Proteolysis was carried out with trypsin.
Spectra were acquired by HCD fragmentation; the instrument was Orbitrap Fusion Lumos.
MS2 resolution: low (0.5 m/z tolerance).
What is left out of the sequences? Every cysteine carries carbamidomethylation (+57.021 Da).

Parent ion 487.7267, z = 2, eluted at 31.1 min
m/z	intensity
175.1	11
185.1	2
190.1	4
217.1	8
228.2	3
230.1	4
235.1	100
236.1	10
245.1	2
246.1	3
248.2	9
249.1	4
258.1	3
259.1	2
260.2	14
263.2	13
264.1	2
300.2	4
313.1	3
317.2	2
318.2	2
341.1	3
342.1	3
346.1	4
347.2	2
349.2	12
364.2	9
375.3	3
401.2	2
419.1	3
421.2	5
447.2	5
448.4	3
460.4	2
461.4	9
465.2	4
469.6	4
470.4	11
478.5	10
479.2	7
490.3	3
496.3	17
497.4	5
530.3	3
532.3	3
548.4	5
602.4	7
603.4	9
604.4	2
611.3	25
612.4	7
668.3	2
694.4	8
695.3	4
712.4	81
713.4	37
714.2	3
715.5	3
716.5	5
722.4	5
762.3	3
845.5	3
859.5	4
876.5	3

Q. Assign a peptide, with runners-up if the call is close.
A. DFTDFTTK
Confidence in the match: almost certain, 99%

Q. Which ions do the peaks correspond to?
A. y2 248.2, y3 349.2, y4 496.3, y5 611.3, y6 712.4, y7 859.5, b2 263.2, b3 364.2, y2-H2O 230.1, y6-H2O 694.4, b2-H2O 245.1, b3-H2O 346.1, b4-H2O 461.4, a2 235.1, y4 isotope 497.4, y5 isotope 612.4, y6 isotope 713.4

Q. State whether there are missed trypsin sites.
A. No missed sites.